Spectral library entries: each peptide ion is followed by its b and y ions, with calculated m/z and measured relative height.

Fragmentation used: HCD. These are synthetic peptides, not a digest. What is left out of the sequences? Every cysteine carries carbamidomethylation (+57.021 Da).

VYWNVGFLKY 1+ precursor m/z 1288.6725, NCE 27
263.1390,8% [b2] 310.1761,23% [y2] 423.2602,11% [y3] 449.2183,16% [b3]
563.2612,60% [b4] 570.3286,19% [y4] 627.3501,100% [y5] 662.3297,53% [b5]
719.3511,31% [b6] 726.4185,49% [y6] 840.4614,40% [y7] 866.4196,64% [b7]
979.5036,57% [b8] 1026.5408,50% [y8] 1107.5986,15% [b9] 1189.6040,13% [y9]

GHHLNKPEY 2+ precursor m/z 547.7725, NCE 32
182.0812,36% [y1] 195.0876,100% [b2] 311.1237,5% [y2] 332.1466,27% [b3]
392.7143,7% [b7++] 408.1765,58% [y3] 445.2306,14% [b4] 450.7323,71% [y7++]
457.2356,20% [b8++] 519.2618,7% [y8++] 536.2715,13% [y4] 559.2736,13% [b5]
650.3144,17% [y5] 687.3685,15% [b6] 763.3985,28% [y6] 900.4574,61% [y7]

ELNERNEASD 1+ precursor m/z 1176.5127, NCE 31
243.1339,11% [b2] 357.1768,10% [b3] 486.2195,16% [b4] 642.3206,80% [b5]
691.3005,82% [y6] 756.3635,29% [b6] 820.3431,16% [y7] 885.4061,92% [b7]
934.3861,17% [y8] 956.4432,25% [b8] 1043.4752,100% [b9] 1047.4701,74% [y9]

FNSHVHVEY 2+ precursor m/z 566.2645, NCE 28
182.0812,16% [y1] 262.1186,21% [b2] 311.1237,10% [y2] 349.1506,3% [b3]
361.6721,19% [b6++] 392.1928,3% [y6++] 410.1922,5% [y3] 411.2063,25% [b7++]
435.7089,8% [y7++] 475.7276,100% [b8++] 486.2096,9% [b4] 492.7303,16% [y8++]
547.2511,13% [y4] 585.2780,13% [b5] 646.3195,9% [y5] 722.3369,44% [b6]
783.3784,9% [y6] 821.4053,33% [b7] 870.4105,26% [y7] 950.4479,12% [b8]
984.4534,7% [y8]

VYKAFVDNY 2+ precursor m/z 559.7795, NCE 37
182.0812,100% [y1] 263.1390,26% [b2] 296.1241,21% [y2] 391.2340,13% [b3]
411.1510,4% [y3] 462.2711,84% [b4] 609.3395,46% [b5] 708.4079,14% [b6]
823.4349,8% [b7] 856.4199,12% [y7] 937.4778,3% [b8] 1019.4833,3% [y8]

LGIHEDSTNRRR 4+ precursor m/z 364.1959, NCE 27
171.1128,3% [b2] 175.1190,8% [y1] 263.8195,2% [y6+++] 390.8623,100% [y9+++]
395.2256,16% [y6++] 428.5569,8% [y10+++] 447.5641,73% [y11+++] 452.7390,13% [y7++]
517.2603,40% [y8++] 585.7898,36% [y9++]

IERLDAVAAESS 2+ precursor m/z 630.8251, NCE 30
106.0499,23% [y1] 193.0819,89% [y2] 243.1339,3% [b2] 322.1245,13% [y3]
349.6952,2% [b6++] 393.1616,5% [y4] 399.2350,19% [b3] 434.7480,43% [b8++]
464.1987,7% [y5] 470.2665,28% [b9++] 534.7878,8% [b10++] 578.3038,9% [b11++]
627.3461,17% [b5] 698.3832,27% [b6] 797.4516,88% [b7] 868.4887,100% [b8]
939.5258,92% [b9] 1018.5164,2% [y10] 1068.5684,78% [b10] 1155.6005,2% [b11]

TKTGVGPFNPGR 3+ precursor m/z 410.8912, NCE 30
165.1002,17% [y3++] 175.1190,18% [y1] 222.1217,2% [y4++] 230.1499,16% [b2]
232.1404,9% [y2] 321.1845,4% [b7++] 329.1932,100% [y3] 331.1976,3% [b3]
344.1823,12% [y6++] 372.6930,3% [y7++] 388.2191,2% [b4] 443.2361,61% [y4]
487.2875,5% [b5] 544.3090,40% [b6] 590.3045,39% [y5] 641.3617,3% [b7]
687.3573,11% [y6] 744.3787,12% [y7] 788.4301,7% [b8] 902.4730,1% [b9]

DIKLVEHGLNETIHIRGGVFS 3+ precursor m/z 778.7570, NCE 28
106.0499,17% [y1] 229.1183,17% [b2] 253.1183,33% [y2] 436.7405,33% [y8++]
470.2973,67% [b4] 569.3657,17% [b5] 622.3307,33% [y6] 675.3566,33% [b12++]
721.8912,50% [y13++] 735.4148,33% [y7] 750.4019,83% [y14++] 800.4281,33% [b14++]
818.9313,83% [y15++] 872.4737,67% [y8] 883.4526,50% [y16++] 932.9869,83% [y17++]
985.5578,17% [y9] 989.5289,100% [y18++] 1041.5764,33% [b19++] 1053.5764,33% [y19++]

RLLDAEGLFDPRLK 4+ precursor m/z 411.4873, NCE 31
147.1128,9% [y1] 257.1790,47% [y4++] 260.1969,2% [y2] 270.1924,19% [b2]
314.6925,2% [y5++] 383.2765,15% [b3] 388.2267,14% [y6++] 416.2980,3% [y3]
444.7687,4% [y7++] 473.2794,16% [y8++] 498.3035,72% [b4] 513.3508,100% [y4]
537.8007,3% [y9++] 569.3406,38% [b5] 628.3777,8% [y5] 698.3832,4% [b6]
755.4046,11% [b7] 775.4461,10% [y6] 868.4887,2% [b8] 945.5516,1% [y8]